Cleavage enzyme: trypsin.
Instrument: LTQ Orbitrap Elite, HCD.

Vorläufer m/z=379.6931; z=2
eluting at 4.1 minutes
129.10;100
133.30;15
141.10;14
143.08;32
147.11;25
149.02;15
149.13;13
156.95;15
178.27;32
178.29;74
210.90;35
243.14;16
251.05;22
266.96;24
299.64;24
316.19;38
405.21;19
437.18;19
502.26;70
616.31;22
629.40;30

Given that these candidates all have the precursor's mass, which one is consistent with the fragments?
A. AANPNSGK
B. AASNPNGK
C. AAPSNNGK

A, that is, AANPNSGK. Match counts for b and y ions: 5 for A, 3 for B and 3 for C.

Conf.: 99%
Ion assignments:
* 129.10 = y1-H2O
* 143.08 = b2
* 147.11 = y1
* 405.21 = y4
* 502.26 = y5
* 616.31 = y6